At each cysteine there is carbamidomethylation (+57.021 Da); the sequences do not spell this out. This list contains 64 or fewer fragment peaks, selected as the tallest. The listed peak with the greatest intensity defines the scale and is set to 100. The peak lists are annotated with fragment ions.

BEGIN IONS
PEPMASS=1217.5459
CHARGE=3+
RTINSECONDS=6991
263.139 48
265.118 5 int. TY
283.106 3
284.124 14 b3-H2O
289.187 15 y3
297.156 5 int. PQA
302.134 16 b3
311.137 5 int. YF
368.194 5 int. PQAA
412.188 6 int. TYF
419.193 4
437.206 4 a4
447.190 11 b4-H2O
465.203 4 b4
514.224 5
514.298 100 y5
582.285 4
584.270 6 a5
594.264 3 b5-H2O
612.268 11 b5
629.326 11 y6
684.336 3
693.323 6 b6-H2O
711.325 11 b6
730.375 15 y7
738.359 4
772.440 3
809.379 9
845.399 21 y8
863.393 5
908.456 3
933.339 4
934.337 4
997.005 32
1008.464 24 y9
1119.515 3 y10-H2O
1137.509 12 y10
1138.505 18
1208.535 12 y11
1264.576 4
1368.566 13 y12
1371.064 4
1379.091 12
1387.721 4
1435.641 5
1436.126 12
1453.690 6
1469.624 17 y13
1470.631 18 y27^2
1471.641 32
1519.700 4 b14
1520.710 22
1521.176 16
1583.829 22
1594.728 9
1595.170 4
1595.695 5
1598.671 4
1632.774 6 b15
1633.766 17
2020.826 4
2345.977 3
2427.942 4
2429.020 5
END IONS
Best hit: AETYFVALDDTGHVINSGYQTCAEYDTDPQAAK
Estimated confidence: firm, 99%
Molecular formula: C158H232N40O58S
Calculated mass: 3649.6155 Da
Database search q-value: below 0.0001
From protein: Osmotically-inducible putative lipoprotein OsmE (osmE, P0ADB2)
Residues: 80-112

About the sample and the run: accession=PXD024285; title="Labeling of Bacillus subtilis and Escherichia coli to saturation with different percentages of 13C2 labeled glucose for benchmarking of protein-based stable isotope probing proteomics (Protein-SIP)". The study covers Escherichia coli and Bacillus subtilis subsp. subtilis 6051-HGW. Protease for the digest: trypsin. Instrument: Q Exactive Plus; fragmentation: HCD.